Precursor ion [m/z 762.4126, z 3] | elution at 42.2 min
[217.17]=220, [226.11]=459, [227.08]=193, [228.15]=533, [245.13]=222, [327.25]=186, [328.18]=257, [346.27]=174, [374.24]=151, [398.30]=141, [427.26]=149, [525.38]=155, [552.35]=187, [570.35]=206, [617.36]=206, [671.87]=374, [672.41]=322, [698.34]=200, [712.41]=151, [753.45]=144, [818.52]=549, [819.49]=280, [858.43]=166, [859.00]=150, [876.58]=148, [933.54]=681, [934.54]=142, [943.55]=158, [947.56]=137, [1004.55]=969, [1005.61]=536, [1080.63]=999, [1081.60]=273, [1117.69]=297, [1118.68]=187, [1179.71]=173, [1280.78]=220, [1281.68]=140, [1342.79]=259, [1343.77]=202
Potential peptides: {"VQVATAPEFPQIGEPSQFLVK": "90%"}
Molecular formula: C106H165N25O31 | Error: +2.5 ppm | Share of listed intensity explained: 49% | Bond coverage: 9 of 20 | Taxon: Nitrosopumilus maritimus | Observed mass: 2284.216 Da | Order taken from the database: V1-Q2, T5-A6, P7-F9, P10-Q11, P15-K21
Labelled peaks:
mz,ion
228.15,b(2)
327.25,b(3)
398.30,b(4)
552.35,b(6)-H2O
570.35,b(6)
617.36,y(5)-NH3
671.87,y(12)++
818.52,y(7)
819.49,y(7) isotope
858.43,y(15)++
943.55,b(9)
947.56,y(8)
1004.55,y(9)
1005.61,y(9) isotope
1117.69,y(10)
1118.68,y(10) isotope
1342.79,y(12)
1343.77,y(12) isotope

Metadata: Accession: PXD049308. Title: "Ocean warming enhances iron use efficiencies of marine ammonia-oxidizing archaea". Sample from Nitrosopumilus maritimus SCM1. Sample details: strain: SCM1; material: whole cells; medium: trace metal clean medium with 1 mM ammonia. Digest: trypsin. Source instrument: Orbitrap Fusion. MS2 resolution: low (0.5 m/z tolerance).